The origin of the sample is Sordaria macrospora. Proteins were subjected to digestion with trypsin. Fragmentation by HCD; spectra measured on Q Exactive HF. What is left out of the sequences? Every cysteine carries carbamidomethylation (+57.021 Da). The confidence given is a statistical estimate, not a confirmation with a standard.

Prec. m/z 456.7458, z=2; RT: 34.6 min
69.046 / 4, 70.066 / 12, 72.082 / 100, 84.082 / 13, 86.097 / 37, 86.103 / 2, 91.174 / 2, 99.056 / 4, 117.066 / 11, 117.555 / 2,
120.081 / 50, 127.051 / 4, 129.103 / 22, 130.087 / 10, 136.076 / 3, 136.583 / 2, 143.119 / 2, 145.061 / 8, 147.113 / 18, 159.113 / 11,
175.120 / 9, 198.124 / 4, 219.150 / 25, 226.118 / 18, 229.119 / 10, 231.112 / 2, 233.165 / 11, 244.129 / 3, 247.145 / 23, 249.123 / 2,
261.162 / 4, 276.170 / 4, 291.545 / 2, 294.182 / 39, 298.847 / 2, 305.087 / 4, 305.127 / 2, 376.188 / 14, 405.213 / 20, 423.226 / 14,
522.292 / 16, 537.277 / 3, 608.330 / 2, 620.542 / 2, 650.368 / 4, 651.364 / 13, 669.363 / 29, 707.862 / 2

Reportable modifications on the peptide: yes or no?
Negative.

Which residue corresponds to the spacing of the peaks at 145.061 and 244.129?
The residue matching the gap of 99.068 is valine (V), residue mass 99.068.

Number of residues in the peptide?
It contains 8 residues.

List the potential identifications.
* GSVFVEFK | confident, 99%

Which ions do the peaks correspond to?
72.082 Imm-V, 84.082 Imm-K-NH3, 117.066 a2, 120.081 Imm-F, 127.051 b2-H2O, 129.103 y1-H2O, 130.087 y1-NH3, 145.061 b2, 147.113 y1, 219.150 int(VF-CO), 226.118 b3-H2O, 229.119 int(VE), 244.129 b3, 247.145 int(VF), 276.170 y2-H2O, 294.182 y2, 376.188 int(FVE), 405.213 y3-H2O, 423.226 y3, 522.292 y4, 669.363 y5

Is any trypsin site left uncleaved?
The peptide contains none.